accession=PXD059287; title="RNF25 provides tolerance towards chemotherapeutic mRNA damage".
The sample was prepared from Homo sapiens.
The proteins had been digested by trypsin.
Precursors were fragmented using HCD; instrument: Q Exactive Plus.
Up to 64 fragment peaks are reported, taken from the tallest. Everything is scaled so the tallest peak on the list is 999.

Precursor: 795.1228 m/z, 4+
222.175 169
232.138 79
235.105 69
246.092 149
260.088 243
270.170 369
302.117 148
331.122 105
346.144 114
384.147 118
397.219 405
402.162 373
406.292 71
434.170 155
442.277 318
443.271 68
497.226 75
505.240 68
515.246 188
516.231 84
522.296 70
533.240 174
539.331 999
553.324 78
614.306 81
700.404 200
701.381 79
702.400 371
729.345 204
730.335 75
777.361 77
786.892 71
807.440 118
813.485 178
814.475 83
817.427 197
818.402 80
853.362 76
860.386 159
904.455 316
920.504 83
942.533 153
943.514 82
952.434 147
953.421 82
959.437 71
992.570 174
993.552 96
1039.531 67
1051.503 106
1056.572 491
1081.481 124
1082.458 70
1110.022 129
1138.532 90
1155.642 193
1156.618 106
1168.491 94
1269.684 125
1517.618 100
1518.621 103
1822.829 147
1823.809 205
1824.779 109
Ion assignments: 539.331 = y5; 397.219 = internal-PGK[+114.0429]; 402.162 = b5; 702.400 = y6; 270.170 = y5^2; 442.277 = y4; 904.455 = y8; 260.088 = b3; 729.345 = b8; 817.427 = y7; 515.246 = b6; 860.386 = b9; 1822.829 = y15; 1110.022 = y18^2; 384.147 = b5-H2O; 346.144 = internal-VDM; 1051.503 = y9; 331.122 = b4; 1138.532 = y10; 614.306 = b7; 232.138 = y2; 497.226 = b6-H2O; 959.437 = b10; 522.296 = y5-NH3
Proposed peptide: SGDAAIVDMVPGK[+114.0429]PMC[+125.0477]VESFSDYPPLGR 0.90
Precursor neutral mass: 3176.462 Da